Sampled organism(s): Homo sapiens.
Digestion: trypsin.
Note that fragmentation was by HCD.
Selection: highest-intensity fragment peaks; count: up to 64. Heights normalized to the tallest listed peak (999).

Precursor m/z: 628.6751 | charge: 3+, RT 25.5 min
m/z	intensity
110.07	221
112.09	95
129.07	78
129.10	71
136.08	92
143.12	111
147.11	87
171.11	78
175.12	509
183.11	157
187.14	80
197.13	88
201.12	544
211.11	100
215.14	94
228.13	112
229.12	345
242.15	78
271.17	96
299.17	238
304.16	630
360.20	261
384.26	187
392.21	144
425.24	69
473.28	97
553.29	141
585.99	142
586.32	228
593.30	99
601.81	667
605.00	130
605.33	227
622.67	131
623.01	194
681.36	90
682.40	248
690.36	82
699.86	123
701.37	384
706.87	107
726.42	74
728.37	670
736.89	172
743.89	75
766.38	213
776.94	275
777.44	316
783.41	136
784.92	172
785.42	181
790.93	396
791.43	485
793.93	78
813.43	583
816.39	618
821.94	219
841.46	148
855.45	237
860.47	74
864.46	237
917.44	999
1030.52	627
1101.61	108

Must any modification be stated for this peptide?
None to report.

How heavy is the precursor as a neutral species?
The m/z less the proton mass (1.00728), all multiplied by 3, is 1883.003 Da.

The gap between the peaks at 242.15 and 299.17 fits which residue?
Between the peaks lies a gap of 57.02, matching glycine (G), for which the residue mass is 57.02.

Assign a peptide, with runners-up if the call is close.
{"AGLGLGGRPPPQPPREER": "secure"}

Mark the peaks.
immonium R-NH3 = 112.09 | b2 = 129.07 | int GL-CO = 143.12 | int GL = 171.11 | y1 = 175.12 | int GLG = 228.13 | b3 = 242.15 | a4 = 271.17 | b4 = 299.17 | y2 = 304.16 | y6^2+ = 392.21 | y9^2+ = 553.29 | y16^3+ = 585.99 | y16^3+ 13C = 586.32 | y10-NH3^2+ = 593.30 | y10^2+ = 601.81 | y17^3+ = 605.00 | y17^3+ 13C = 605.33 | p-H2O^3+ = 622.67 | p-NH3^3+ = 623.01 | b8 = 682.40 | y12-NH3^2+ = 699.86 | b15^2+ = 726.42 | y13-NH3^2+ = 728.37 | y13^2+ = 736.89 | y6-NH3 = 766.38 | y6 = 783.41 | y14-NH3^2+ = 784.92 | y14-NH3^2+ 13C = 785.42 | b16^2+ = 790.93 | b16^2+ 13C = 791.43 | y15-NH3^2+ = 813.43 | y15^2+ = 821.94 | b17^2+ = 855.45 | b12 = 1101.61